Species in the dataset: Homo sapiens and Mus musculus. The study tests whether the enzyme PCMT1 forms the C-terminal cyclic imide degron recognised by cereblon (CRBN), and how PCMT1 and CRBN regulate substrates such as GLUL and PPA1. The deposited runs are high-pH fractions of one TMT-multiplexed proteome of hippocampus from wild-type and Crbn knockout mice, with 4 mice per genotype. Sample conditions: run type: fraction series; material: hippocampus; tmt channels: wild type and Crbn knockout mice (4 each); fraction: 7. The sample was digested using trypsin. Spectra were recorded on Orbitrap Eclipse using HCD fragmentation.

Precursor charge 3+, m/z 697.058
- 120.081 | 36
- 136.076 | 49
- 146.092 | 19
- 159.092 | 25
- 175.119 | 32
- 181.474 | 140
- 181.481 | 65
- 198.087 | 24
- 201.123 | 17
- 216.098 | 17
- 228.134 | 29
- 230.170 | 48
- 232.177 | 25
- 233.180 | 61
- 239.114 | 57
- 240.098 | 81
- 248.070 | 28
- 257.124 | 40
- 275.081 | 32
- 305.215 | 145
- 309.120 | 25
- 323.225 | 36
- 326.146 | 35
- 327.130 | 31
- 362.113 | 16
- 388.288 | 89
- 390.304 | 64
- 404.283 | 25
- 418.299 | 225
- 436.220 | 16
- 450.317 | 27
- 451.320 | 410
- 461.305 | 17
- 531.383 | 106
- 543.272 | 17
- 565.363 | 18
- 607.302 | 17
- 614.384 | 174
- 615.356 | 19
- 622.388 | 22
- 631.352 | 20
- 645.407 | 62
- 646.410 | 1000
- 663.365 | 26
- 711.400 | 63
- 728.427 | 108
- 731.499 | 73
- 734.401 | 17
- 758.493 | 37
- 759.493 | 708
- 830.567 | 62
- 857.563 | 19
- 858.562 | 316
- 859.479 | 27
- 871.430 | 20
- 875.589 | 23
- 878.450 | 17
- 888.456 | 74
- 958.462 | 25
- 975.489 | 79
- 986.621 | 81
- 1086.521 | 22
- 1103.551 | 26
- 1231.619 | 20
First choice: (+304.21)-LLDLVQQSC(+57.02)NYK(+304.21) (high)
Mods: a TMTpro tag on the N-terminus, carbamidomethylation on C9 and a TMTpro tag on K12 | Molecular formula: C80[13C]14H155N19[15N]4O27S | Monoisotopic mass: 2088.1535 Da | Intensity explained: 77% | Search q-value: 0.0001 | Protein match: NHP2-like protein 1 (SNU13, P55769) | Species: Homo sapiens | Measured neutral mass: 2088.152 Da
Fragment matches: {"136.076": "Imm-Y", "198.087": "QS-H2O internal", "216.098": "QS internal", "228.134": "VQ internal", "248.070": "SC(+57.02) internal", "257.124": "QQ internal", "275.081": "C(+57.02)N internal", "305.215": "whole tag", "362.113": "SC(+57.02)N internal", "390.304": "a(1)", "418.299": "b(1)", "436.220": "y(4)-NH3++", "451.320": "y(1)", "531.383": "b(2)", "543.272": "y(6)-H2O++", "607.302": "y(7)-H2O++", "614.384": "y(2)", "646.410": "b(3)", "711.400": "y(3)-NH3", "728.427": "y(3)", "731.499": "a(4)", "759.493": "b(4)", "830.567": "a(5)", "858.562": "b(5)", "871.430": "y(4)-NH3", "888.456": "y(4)", "958.462": "y(5)-NH3", "975.489": "y(5)", "986.621": "b(6)", "1086.521": "y(6)-NH3", "1103.551": "y(6)"}